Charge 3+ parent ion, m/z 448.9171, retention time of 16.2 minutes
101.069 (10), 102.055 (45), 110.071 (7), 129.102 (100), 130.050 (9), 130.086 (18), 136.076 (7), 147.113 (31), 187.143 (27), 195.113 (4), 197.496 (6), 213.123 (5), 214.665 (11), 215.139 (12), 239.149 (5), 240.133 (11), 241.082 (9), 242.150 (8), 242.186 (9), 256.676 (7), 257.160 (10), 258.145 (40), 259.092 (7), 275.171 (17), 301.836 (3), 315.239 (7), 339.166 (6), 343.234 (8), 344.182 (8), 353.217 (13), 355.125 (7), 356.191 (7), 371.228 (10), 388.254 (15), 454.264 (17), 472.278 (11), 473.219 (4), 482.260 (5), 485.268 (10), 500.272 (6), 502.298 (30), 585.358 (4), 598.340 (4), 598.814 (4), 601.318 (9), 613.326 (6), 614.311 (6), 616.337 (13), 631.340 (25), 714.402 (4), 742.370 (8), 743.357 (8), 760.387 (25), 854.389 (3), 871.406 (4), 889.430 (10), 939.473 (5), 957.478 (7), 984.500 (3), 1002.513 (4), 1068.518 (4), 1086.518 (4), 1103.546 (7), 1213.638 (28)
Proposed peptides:
1. IKTLEQ[Deamidated]ENLQK | confident, 99%
Molecular formula: C58H101N15O21
Calculated mass: 1343.7296 Da
Precursor mass error: -0.1 ppm
Matched intensity: 80%
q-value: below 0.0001
From protein: Tropomyosin (SMACR_07536, A0A8S9A0W7)
Protein's organism: Sordaria macrospora
Assigned peaks: y1 147.113 | y2 275.171 | y3 388.254 | y4 502.298 | y5 631.340 | y6 760.387 | y7 889.430 | y8 1002.513 | y9 1103.546 | y10²⁺ 616.337 | b2 242.186 | b3 343.234 | b5 585.358 | b6 714.402 | b8 957.478 | y1-H2O 129.102 | y1-NH3 130.086 | y2-H2O 257.160 | y2-NH3 258.145 | y3-NH3 371.228 | y4-NH3 485.268 | y5-H2O 613.326 | y5-NH3 614.311 | y6-H2O 742.370 | y6-NH3 743.357 | y7-H2O 871.406 | y8-H2O 984.500 | y9-NH3 1086.518 | y10-H2O 1213.638 | b8-H2O 939.473 | a3 315.239 | TL-CO internal 187.143 | TL internal 215.139 | EQ[Deamidated]-H2O internal 241.082 | LQ internal 242.150 | EQ[Deamidated] internal 259.092 | TLE internal 344.182 | NLQ internal 356.191 | KTLE internal 472.278 | immonium Q 101.069 | immonium E 102.055

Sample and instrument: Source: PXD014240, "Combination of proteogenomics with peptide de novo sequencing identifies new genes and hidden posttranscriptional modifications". Sample from Sordaria macrospora. Sample details: strain: R19027 (wild type); genotype: wild type; genome: PRJNA391581; material: mycelium; time: 7 days; medium: BMM liquid medium; method: trypsin digestion, pH 8. The protease here was trypsin.